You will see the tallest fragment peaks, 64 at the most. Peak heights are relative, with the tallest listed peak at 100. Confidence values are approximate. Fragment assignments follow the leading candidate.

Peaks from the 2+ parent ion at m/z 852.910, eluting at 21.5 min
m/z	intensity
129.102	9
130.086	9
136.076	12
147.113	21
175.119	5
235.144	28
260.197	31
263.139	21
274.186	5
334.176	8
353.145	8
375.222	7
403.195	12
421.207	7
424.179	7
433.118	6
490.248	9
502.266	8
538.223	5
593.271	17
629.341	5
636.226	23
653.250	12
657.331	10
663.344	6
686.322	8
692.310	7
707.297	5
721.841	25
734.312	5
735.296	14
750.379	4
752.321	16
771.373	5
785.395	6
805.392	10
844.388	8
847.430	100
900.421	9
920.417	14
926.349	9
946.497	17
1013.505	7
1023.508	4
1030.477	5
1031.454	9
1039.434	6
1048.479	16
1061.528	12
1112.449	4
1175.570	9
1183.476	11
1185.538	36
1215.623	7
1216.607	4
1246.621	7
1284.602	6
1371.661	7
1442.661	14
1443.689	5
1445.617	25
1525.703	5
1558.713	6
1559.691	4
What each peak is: y1 +K at 147.113, y2 +I at 260.197, y3 +D at 375.222, y4 +D at 490.248, y6 +SD at 692.310, y7 +L at 805.392, y7++ at 403.195, y8 +D at 920.417, y9 +Q at 1048.479, y10 +H at 1185.538, y10++ at 593.271, y11 +V at 1284.602, y12++ +S at 686.322, y13 +A at 1442.661, y13++ at 721.841, y14++ +V at 771.373, b2 +YV at 263.139, b3 +A at 334.176, b4 +S at 421.207, b6 +VH at 657.331, b7 +Q at 785.395, b8 +D at 900.421, b9 +L at 1013.505, b13 at 1445.617, b14 +I at 1558.713, y1-H2O at 129.102, y1-NH3 at 130.086, y9-H2O at 1030.477, y9-NH3 at 1031.454, b5-H2O at 502.266, a2 at 235.144, a6 at 629.341, precursor-NH3++ at 844.388, internal-SDDD at 433.118, imm(Y) at 136.076
Candidate peptides:
  YVASVHQDLSDDDIK [0.99]
Modified residues: none; Share of listed intensity explained: 57%; From protein: Poly(U)-binding-splicing factor PUF60 (PUF60, Q9UHX1); Order taken from the database: S10-D11

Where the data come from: The biological source of the sample is Homo sapiens. Conditions of this sample: run type: fraction series; strain: Hep3B; material: cells; health: hepatocellular carcinoma; method: Q Exactive, data-dependent LC-MS/MS; fraction: fraction 19. Fragmentation | HCD.